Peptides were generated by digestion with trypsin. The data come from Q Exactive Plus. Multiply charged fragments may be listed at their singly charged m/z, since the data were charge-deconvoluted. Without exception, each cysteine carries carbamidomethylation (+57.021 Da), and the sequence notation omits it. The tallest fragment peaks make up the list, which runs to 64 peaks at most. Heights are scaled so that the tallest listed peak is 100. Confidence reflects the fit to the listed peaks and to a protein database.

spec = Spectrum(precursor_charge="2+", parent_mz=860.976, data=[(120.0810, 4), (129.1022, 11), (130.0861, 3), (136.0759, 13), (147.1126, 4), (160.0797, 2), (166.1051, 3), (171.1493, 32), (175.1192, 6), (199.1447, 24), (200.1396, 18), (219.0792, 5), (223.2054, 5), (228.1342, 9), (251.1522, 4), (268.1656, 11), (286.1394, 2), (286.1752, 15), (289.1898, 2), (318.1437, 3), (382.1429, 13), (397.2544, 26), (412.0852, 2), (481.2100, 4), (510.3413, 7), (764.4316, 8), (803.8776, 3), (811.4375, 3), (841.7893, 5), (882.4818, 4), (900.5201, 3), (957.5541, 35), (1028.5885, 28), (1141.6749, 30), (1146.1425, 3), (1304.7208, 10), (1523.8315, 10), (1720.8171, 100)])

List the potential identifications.
VVSMYLAGYNIIHLK, 99%

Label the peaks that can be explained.
147.1126 = y1 | 397.2544 = y3 | 510.3413 = y4 | 900.5201 = y7 | 957.5541 = y8 | 1028.5885 = y9 | 1141.6749 = y10 | 1304.7208 = y11 | 811.4375 = y14++ | 199.1447 = b2 | 286.1752 = b3 | 129.1022 = y1-H2O | 130.0861 = y1-NH3 | 268.1656 = b3-H2O | 171.1493 = a2 | 200.1396 = internal-NI-CO | 219.0792 = internal-SM | 228.1342 = internal-NI | 251.1522 = internal-IH | 382.1429 = internal-SMY | 481.2100 = internal-VSMY | 136.0759 = Imm-Y

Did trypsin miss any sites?
None present.

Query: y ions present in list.
y1, y3, y4, y7, y8, y9, y10, y11 and y14.

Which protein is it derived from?
Phosphate-specific transport system accessory protein PhoU (phoU2, A0A060HLI5), residues 97 to 111.

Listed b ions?
b2 and b3.